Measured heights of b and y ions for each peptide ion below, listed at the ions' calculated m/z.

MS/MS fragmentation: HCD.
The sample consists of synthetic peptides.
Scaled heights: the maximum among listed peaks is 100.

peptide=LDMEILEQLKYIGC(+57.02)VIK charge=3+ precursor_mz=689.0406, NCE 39
m/z 147.113 (66.99) (y1);
m/z 229.118 (100.00) (b2);
m/z 260.197 (50.98) (y2);
m/z 359.265 (9.00) (y3);
m/z 360.159 (12.00) (b3);
m/z 489.201 (37.99) (b4);
m/z 490.784 (4.00) (y8(2+));
m/z 519.296 (10.00) (y4);
m/z 576.317 (77.00) (y5);
m/z 611.355 (4.00) (y10(2+));
m/z 675.876 (11.00) (y11(2+));
m/z 689.401 (60.99) (y6);
m/z 732.418 (13.00) (y12(2+));
m/z 788.960 (12.00) (y13(2+));
m/z 852.465 (64.99) (y7);
m/z 853.482 (35.01) (y14(2+));
m/z 919.002 (4.00) (y15(2+));
m/z 972.471 (5.00) (b8);
m/z 980.560 (50.00) (y8);
m/z 1093.644 (33.01) (y9);
m/z 1221.702 (12.00) (y10);
m/z 1350.745 (21.00) (y11);
m/z 1463.829 (11.00) (y12)

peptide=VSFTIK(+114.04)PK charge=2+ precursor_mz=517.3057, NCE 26
m/z 147.113 (7.00) (y1);
m/z 187.108 (49.00) (b2);
m/z 244.166 (36.01) (y2);
m/z 300.197 (3.00) (y4(2+));
m/z 334.176 (3.00) (b3);
m/z 350.721 (4.00) (y5(2+));
m/z 424.255 (35.01) (y6(2+));
m/z 435.224 (9.00) (b4);
m/z 467.771 (11.00) (y7(2+));
m/z 486.303 (49.00) (y3);
m/z 599.388 (62.99) (y4);
m/z 700.435 (93.02) (y5);
m/z 790.446 (13.00) (b6);
m/z 847.504 (100.00) (y6);
m/z 934.536 (77.98) (y7)

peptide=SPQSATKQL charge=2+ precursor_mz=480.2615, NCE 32
m/z 132.102 (24.00) (y1);
m/z 185.092 (79.00) (b2);
m/z 260.160 (34.01) (y2);
m/z 313.151 (37.01) (b3);
m/z 350.685 (2.00) (b7(2+));
m/z 400.183 (20.00) (b4);
m/z 414.714 (10.00) (b8(2+));
m/z 436.745 (100.00) (y8(2+));
m/z 471.220 (13.00) (b5);
m/z 489.303 (33.01) (y4);
m/z 560.340 (27.00) (y5);
m/z 572.267 (21.00) (b6);
m/z 647.372 (89.99) (y6);
m/z 700.362 (25.00) (b7);
m/z 775.431 (32.01) (y7);
m/z 828.421 (14.00) (b8);
m/z 872.484 (4.00) (y8)

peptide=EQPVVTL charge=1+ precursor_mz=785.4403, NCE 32
m/z 233.150 (32.01) (y2);
m/z 258.108 (97.02) (b2);
m/z 332.218 (25.00) (y3);
m/z 355.161 (28.00) (b3);
m/z 454.230 (36.01) (b4);
m/z 528.339 (100.00) (y5);
m/z 553.298 (20.00) (b5);
m/z 654.346 (12.00) (b6)

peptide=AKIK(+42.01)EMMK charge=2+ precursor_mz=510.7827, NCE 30
m/z 147.113 (33.01) (y1);
m/z 200.139 (30.00) (b2);
m/z 278.153 (9.00) (y2);
m/z 313.223 (11.00) (b3);
m/z 409.194 (11.00) (y3);
m/z 411.217 (3.00) (y6(2+));
m/z 475.264 (31.01) (y7(2+));
m/z 483.329 (4.00) (b4);
m/z 538.236 (11.00) (y4);
m/z 612.372 (7.00) (b5);
m/z 708.342 (45.00) (y5);
m/z 743.412 (12.00) (b6);
m/z 821.426 (100.00) (y6);
m/z 874.453 (12.00) (b7);
m/z 949.521 (3.00) (y7)

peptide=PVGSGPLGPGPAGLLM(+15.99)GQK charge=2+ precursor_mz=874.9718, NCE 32
m/z 147.113 (9.00) (y1);
m/z 197.128 (21.00) (b2);
m/z 254.150 (25.00) (b3);
m/z 275.171 (3.00) (y2);
m/z 332.193 (25.00) (y3);
m/z 341.182 (16.00) (b4);
m/z 398.203 (18.99) (b5);
m/z 465.758 (3.00) (y9(2+));
m/z 479.228 (22.00) (y4);
m/z 495.256 (5.00) (b6);
m/z 542.795 (16.00) (y11(2+));
m/z 571.305 (17.00) (y12(2+));
m/z 592.312 (18.99) (y5);
m/z 608.340 (21.00) (b7);
m/z 665.362 (20.00) (b8);
m/z 676.374 (24.00) (y14(2+));
m/z 704.884 (16.00) (y15(2+));
m/z 705.396 (12.00) (y6);
m/z 762.414 (23.00) (b9);
m/z 776.911 (10.00) (y17(2+));
m/z 819.436 (9.00) (b10);
m/z 826.445 (5.00) (y18(2+));
m/z 833.455 (4.00) (y8);
m/z 930.508 (25.00) (y9);
m/z 987.529 (23.00) (y10);
m/z 1044.547 (8.00) (b13);
m/z 1084.582 (100.00) (y11);
m/z 1141.603 (75.98) (y12);
m/z 1157.631 (11.00) (b14);
m/z 1254.688 (6.00) (y13);
m/z 1270.715 (9.00) (b15);
m/z 1351.740 (18.99) (y14);
m/z 1408.762 (12.00) (y15);
m/z 1495.794 (4.00) (y16);
m/z 1552.815 (8.00) (y17)